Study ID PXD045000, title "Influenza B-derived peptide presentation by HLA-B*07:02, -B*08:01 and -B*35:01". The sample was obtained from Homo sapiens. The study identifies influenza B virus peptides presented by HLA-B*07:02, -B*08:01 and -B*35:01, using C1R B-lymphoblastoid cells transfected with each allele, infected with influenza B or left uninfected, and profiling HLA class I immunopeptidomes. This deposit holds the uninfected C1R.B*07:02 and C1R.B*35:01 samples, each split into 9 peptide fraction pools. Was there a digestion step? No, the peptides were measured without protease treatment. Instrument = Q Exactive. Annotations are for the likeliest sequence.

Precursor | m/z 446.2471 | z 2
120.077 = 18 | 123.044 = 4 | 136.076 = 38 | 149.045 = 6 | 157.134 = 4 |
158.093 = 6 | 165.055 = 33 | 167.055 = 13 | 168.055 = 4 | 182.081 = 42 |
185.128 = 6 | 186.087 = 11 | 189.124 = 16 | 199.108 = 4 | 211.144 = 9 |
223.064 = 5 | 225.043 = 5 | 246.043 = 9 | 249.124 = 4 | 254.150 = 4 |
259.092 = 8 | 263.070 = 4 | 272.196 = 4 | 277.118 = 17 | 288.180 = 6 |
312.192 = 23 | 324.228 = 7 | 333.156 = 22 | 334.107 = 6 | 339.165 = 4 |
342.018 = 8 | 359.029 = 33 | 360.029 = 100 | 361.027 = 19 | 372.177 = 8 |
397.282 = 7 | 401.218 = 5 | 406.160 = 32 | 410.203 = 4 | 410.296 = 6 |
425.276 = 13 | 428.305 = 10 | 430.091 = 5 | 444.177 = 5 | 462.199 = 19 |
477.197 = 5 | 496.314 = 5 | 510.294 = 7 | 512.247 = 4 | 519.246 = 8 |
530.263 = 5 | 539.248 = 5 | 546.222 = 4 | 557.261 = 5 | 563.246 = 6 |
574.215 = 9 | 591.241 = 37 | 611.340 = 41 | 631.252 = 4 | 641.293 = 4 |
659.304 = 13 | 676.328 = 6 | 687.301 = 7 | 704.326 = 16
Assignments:
182.081 y1 +Y
199.108 b2 +TP
312.192 b3 +L
425.276 b4 +I
496.314 b5 +A
611.340 b6 +D
397.282 a4
324.228 internal-PLI
510.294 internal-PLIAD
136.076 immonium Y
Call: TPLIADVY 0.99
Formula: C42H66N8O13 | Cleavages seen: 6 of 7